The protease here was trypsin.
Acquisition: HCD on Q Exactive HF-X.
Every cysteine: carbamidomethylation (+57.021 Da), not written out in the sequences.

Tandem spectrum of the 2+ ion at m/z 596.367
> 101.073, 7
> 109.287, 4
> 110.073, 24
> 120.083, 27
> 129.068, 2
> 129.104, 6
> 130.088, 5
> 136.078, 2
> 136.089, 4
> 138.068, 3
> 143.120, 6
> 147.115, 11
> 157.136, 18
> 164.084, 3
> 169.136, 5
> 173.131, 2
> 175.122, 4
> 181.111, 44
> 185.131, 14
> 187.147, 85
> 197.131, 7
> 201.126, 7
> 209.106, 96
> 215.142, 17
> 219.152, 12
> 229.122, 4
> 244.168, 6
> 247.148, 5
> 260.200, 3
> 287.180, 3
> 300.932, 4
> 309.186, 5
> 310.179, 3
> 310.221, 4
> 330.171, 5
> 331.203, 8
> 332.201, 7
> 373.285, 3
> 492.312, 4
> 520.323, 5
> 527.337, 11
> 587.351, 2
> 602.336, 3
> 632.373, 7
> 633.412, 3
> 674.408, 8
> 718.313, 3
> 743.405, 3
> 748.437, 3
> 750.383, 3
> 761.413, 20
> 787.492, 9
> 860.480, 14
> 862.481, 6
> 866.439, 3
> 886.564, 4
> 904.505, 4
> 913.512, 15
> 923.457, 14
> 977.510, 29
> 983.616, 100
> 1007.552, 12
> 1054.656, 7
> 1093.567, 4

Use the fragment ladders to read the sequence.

The precursor ion (m/z 596.367, charge 2+) has a neutral mass of 1190.719 Da.

y fragments, read from the C-terminus, starting with one water and one proton (19.018):
y1 175.122: +156.104 = R
y? 527.337: +352.215 = residues left unassigned
y? 674.408: +147.071 = F
y? 787.492: +113.084 = L/I
y? 886.564: +99.072 = V
y? 983.616: +97.052 = P
y? 1054.656: +71.040 = A
Gap between the last y ion and the whole peptide (MH+): 137.07 = H

Putting the steps together: HAPVLF{352.215}R. This is not a full sequence. Leu and Ile weigh the same, so both are written L.

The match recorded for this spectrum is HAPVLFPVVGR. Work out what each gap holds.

352.215: PVVG, 352.211 by calculation
Whole peptide: calculated 1190.692 Da, measured 1190.719.

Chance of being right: 90%
Annotated peaks: 175.122: y1 | 527.337: y5 | 674.408: y6 | 787.492: y7 | 886.564: y8 | 983.616: y9 | 492.312: y9^2 | 1054.656: y10 | 209.106: b2 | 181.111: a2 | 587.351: precursor-18^2 | 169.136: int. PV-28 | 197.131: int. PV | 110.073: H immonium | 120.083: F immonium